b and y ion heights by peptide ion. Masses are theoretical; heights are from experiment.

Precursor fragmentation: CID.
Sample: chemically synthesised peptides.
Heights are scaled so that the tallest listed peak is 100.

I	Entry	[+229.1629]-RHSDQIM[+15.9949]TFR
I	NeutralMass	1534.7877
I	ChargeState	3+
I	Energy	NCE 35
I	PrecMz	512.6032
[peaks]
363.198  100 b4++
427.228  6 b5++
681.345  6 b9++
811.413  18 y6+
//

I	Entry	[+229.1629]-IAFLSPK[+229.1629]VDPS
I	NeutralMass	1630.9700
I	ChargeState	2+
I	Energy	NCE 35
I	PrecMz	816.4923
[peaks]
343.254  2 b1+
414.291  2 b2+
561.360  2 b3+
608.397  2 b7++
657.931  3 b8++
674.444  3 b4+
715.445  100 b9++
761.476  3 b5+
871.509  2 y6+
958.541  2 y7+
1071.625  1 y8+
1218.693  1 y9+
1289.730  2 y10+
//

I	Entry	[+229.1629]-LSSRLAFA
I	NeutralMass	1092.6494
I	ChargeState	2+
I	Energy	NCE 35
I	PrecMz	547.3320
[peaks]
237.123  35 y2+
308.160  3 y3+
337.213  65 b4++
343.254  34 b1+
376.208  6 y7++
393.755  20 b5++
421.245  20 y4+
429.274  63 b6++
430.286  20 b2+
502.808  100 b7++
517.318  17 b3+
577.346  6 y5+
664.378  15 y6+
673.419  6 b4+
751.410  94 y7+
786.503  1 b5+
857.541  11 b6+
//

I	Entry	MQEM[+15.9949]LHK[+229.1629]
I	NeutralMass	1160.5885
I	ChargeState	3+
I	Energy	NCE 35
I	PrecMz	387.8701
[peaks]
257.171  6 y2++
260.106  13 b2+
313.713  3 y3++
376.276  100 y1+
451.752  76 y5++
513.335  3 y2+
515.781  83 y6++
626.419  1 y3+
//

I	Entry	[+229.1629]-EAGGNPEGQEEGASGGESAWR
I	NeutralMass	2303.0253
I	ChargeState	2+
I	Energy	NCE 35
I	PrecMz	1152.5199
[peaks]
359.213  12 b1+
361.198  4 y2+
430.250  9 b2+
432.235  3 y3+
487.271  19 b3+
489.225  3 y10++
519.267  38 y4+
544.293  13 b4+
553.747  3 y11++
618.268  1 y12++
648.310  3 y5+
658.336  100 b5+
705.331  7 y6+
710.808  6 y14++
755.389  22 b6+
762.353  21 y7+
775.329  7 y15++
823.856  12 y16++
849.385  25 y8+
880.877  9 y17++
884.431  62 b7+
909.388  9 y18++
920.422  18 y9+
937.899  13 y19++
941.453  19 b8+
973.417  9 y20++
977.444  84 y10+
1069.511  25 b9+
1106.486  43 y11+
1198.554  37 b10+
1235.529  28 y12+
1327.596  59 b11+
1363.587  15 y13+
1384.618  6 b12+
1420.609  82 y14+
1455.655  18 b13+
1542.687  15 b14+
1549.651  1 y15+
1599.708  4 b15+
1646.704  85 y16+
1656.730  6 b16+
1760.747  9 y17+
1785.772  12 b17+
1817.769  9 y18+
1874.790  16 y19+
1943.842  10 b19+
1945.827  12 y20+
//

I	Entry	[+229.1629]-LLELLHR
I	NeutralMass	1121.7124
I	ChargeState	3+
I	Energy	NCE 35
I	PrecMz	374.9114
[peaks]
156.593  12 y2++
175.119  16 y1+
213.135  22 y3++
269.677  44 y4++
312.178  100 y2+
334.198  4 y5++
343.254  14 b1+
390.740  1 y6++
425.262  96 y3+
456.338  41 b2+
474.808  12 b6++
538.346  31 y4+
585.381  97 b3+
667.389  3 y5+
698.465  47 b4+
811.549  6 b5+
//

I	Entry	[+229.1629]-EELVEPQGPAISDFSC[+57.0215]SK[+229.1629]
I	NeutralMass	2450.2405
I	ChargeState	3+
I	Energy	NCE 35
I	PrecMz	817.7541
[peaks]
355.689  1 y4++
359.213  3 b1+
376.276  23 y1+
429.223  2 y5++
463.308  21 y2+
486.737  1 y6++
488.255  3 b2+
530.253  4 y7++
586.795  5 y8++
601.339  7 b3+
622.313  4 y9++
623.338  33 y3+
670.840  18 y10++
699.350  35 y11++
700.408  39 b4+
710.370  36 y4+
763.380  6 y12++
829.450  100 b5+
857.439  20 y5+
876.427  13 y14++
926.503  3 b6+
972.466  22 y6+
982.503  4 y16++
1047.025  3 y17++
1054.562  31 b7+
1059.498  60 y7+
1111.583  28 b8+
1172.582  5 y8+
1279.673  7 b10+
1340.672  3 y10+
1392.757  5 b11+
1397.693  3 y11+
1479.789  5 b12+
//

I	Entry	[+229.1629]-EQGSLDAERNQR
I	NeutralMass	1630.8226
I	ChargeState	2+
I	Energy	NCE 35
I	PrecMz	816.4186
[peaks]
303.178  1 y2+
359.213  8 b1+
387.204  2 y6++
417.220  9 y3+
487.271  5 b2+
544.293  4 b3+
573.322  13 y4+
608.312  2 b9++
631.325  5 b4+
637.316  16 y11++
665.333  3 b10++
702.364  2 y5+
729.363  22 b11++
744.409  7 b5+
773.401  63 y6+
859.436  100 b6+
888.428  2 y7+
930.473  4 b7+
1059.516  18 b8+
1145.566  2 y10+
1215.617  3 b9+
1273.624  2 y11+
1329.660  2 b10+
1457.718  5 b11+
//

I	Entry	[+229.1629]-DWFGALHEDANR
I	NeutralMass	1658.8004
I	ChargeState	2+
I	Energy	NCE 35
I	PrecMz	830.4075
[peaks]
289.162  4 y2+
345.197  64 b1+
360.199  100 y3+
475.226  31 y4+
491.739  3 y9++
528.777  10 b7++
531.276  44 b2+
565.273  4 y10++
593.298  9 b8++
604.269  23 y5+
650.812  53 b9++
658.313  12 y11++
678.345  29 b3+
686.330  19 b10++
735.366  31 b4+
741.327  53 y6+
743.352  27 b11++
806.403  73 b5+
854.411  27 y7+
919.488  77 b6+
925.449  19 y8+
982.470  74 y9+
1056.546  23 b7+
1129.538  58 y10+
1185.589  31 b8+
1300.616  96 b9+
1315.618  67 y11+
1371.653  3 b10+
1485.696  19 b11+
//

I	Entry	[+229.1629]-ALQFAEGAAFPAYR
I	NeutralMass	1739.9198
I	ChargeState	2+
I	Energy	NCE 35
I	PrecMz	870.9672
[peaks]
301.207  37 b1+
338.182  3 y2+
409.219  2 y3+
414.291  45 b2+
506.272  54 y4+
542.350  85 b3+
653.341  29 y5+
689.418  61 b4+
724.378  27 y6+
760.456  50 b5+
795.415  14 y7+
852.436  100 y8+
889.498  67 b6+
946.520  26 b7+
981.479  46 y9+
1017.557  48 b8+
1052.516  75 y10+
1088.594  74 b9+
1199.584  78 y11+
1235.662  72 b10+
1327.643  45 y12+
1403.752  6 b12+
1440.727  43 y13+
1566.815  10 b13+
//

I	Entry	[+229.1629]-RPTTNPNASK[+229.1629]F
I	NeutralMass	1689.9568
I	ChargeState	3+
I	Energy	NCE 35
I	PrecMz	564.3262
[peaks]
166.086  7 y1+
242.166  2 b2++
262.176  3 y2++
292.690  5 b3++
305.692  5 y3++
341.210  5 y4++
343.213  8 b4++
386.271  42 b1+
398.232  8 y5++
400.235  73 b5++
446.758  33 y6++
448.761  33 b6++
483.324  23 b2+
503.780  40 y7++
505.783  83 b7++
523.344  58 y2+
541.301  100 b8++
554.303  13 y8++
584.372  8 b3+
584.817  15 b9++
610.376  93 y3+
653.354  7 y10++
681.413  82 y4+
685.419  17 b4+
763.446  7 b10++
795.456  27 y5+
799.462  57 b5+
892.509  48 y6+
1006.552  3 y7+
1010.558  5 b7+
1081.595  3 b8+
1107.600  2 y8+
1168.627  2 b9+
//